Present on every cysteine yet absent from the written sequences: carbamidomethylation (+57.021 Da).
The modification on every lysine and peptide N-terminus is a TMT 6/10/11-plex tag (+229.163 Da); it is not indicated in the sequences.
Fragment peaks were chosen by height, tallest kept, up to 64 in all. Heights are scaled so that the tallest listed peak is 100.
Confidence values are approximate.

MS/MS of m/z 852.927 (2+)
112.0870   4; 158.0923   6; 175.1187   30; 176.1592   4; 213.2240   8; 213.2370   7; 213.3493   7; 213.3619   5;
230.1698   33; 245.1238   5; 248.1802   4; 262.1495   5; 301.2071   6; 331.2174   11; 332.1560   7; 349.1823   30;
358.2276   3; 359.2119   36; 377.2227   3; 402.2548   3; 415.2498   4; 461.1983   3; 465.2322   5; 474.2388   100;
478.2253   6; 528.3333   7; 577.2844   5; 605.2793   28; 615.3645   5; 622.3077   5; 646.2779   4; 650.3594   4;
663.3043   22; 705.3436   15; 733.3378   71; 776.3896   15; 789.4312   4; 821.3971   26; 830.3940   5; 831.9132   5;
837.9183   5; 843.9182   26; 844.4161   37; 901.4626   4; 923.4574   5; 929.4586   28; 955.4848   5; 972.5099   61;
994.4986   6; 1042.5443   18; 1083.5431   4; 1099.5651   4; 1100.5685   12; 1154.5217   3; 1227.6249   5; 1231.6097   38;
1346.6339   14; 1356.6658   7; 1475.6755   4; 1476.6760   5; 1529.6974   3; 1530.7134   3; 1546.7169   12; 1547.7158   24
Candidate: EDMQPVLGQESSR
Assignment confidence: 99%
Explained intensity: 79%
Backbone bonds with an ion: 12 of 12
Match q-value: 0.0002
Neutral mass: 1703.839 Da
Fragment annotation:
112.0870   4 = imm R-NH3; 158.0923   6 = y1-NH3; 175.1187   30 = y1; 176.1592   4 = n/a; 213.2240   8 = n/a; 213.2370   7 = n/a; 213.3493   7 = n/a; 213.3619   5 = n/a;
230.1698   33 = intact tag; 245.1238   5 = y2-NH3; 248.1802   4 = n/a; 262.1495   5 = y2; 301.2071   6 = n/a; 331.2174   11 = a1; 332.1560   7 = y6(2+); 349.1823   30 = y3;
358.2276   3 = n/a; 359.2119   36 = b1; 377.2227   3 = n/a; 402.2548   3 = n/a; 415.2498   4 = n/a; 461.1983   3 = y4-NH3; 465.2322   5 = n/a; 474.2388   100 = b2;
478.2253   6 = y4; 528.3333   7 = n/a; 577.2844   5 = a3; 605.2793   28 = b3; 615.3645   5 = n/a; 622.3077   5 = n/a; 646.2779   4 = y6-NH3; 650.3594   4 = n/a;
663.3043   22 = y6; 705.3436   15 = a4; 733.3378   71 = b4; 776.3896   15 = y7; 789.4312   4 = n/a; 821.3971   26 = n/a; 830.3940   5 = b5; 831.9132   5 = n/a;
837.9183   5 = n/a; 843.9182   26 = parent-H2O(2+); 844.4161   37 = parent-NH3(2+); 901.4626   4 = a6; 923.4574   5 = n/a; 929.4586   28 = b6; 955.4848   5 = y9-NH3; 972.5099   61 = y9;
994.4986   6 = n/a; 1042.5443   18 = b7; 1083.5431   4 = y10-NH3; 1099.5651   4 = b8; 1100.5685   12 = y10; 1154.5217   3 = n/a; 1227.6249   5 = b9; 1231.6097   38 = y11;
1346.6339   14 = y12; 1356.6658   7 = b10; 1475.6755   4 = n/a; 1476.6760   5 = n/a; 1529.6974   3 = n/a; 1530.7134   3 = n/a; 1546.7169   12 = n/a; 1547.7158   24 = n/a

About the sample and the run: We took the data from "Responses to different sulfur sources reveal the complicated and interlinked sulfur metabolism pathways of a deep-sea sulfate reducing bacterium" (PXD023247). Species: Oceanidesulfovibrio marinus. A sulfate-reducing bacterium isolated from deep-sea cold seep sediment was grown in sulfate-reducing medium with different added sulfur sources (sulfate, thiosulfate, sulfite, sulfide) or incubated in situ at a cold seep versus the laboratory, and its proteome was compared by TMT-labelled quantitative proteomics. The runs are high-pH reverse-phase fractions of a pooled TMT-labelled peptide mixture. Experimental condition: run type: fraction series; strain: CS1; material: cells. Protein cleavage by trypsin. Instrument = Q Exactive Plus; fragmentation = HCD.